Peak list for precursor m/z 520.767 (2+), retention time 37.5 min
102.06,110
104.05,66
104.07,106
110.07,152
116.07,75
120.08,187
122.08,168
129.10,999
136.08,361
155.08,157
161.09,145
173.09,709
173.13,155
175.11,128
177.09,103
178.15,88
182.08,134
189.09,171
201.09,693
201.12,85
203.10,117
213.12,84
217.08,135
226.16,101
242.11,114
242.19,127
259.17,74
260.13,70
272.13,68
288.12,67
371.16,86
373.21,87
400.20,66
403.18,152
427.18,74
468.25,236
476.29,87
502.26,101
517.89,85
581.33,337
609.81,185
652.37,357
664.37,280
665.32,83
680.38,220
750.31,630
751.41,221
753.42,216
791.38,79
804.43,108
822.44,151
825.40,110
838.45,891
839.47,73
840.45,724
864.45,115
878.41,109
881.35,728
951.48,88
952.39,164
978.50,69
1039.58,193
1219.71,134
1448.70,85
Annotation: 177.09 = y2+ +SA, 468.25 = y4+ +KY, 581.33 = y5+ +L, 652.37 = y6+ +A, 753.42 = y7+ +T, 840.45 = y8+ +S, 201.09 = b2+ +AE, 288.12 = b3+ +S, 864.45 = b8+, 951.48 = b9+ +S, 822.44 = y8-H2O+, 371.16 = b4-H2O+, 173.09 = a2+, 260.13 = a3+, 373.21 = int(STAL), 476.29 = int(ALKY), 102.06 = immonium E, 136.08 = immonium Y
Assignment: AESTALKYSA (firm, 99%)
Mods: none
Intensity explained: 35%
Cleavages seen: 7 of 9
Protein match: DIS3-like exonuclease 2 (DIS3L2, Q8IYB7)
Taxon: Homo sapiens
Measured neutral mass: 1039.519 Da
Stretches of unproven order: A1-E2, K7-Y8

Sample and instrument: The analysed material came from Homo sapiens. HLA class I complexes immunoprecipitated with W6/32 antibody, eluted with acetic acid, peptides separated on ProSwift RP-1S into two pooled fractions (even/odd), label-free, Orbitrap Fusion Lumos. No protease digestion was performed before the peptides were measured. Spectra were acquired on Orbitrap Fusion Lumos.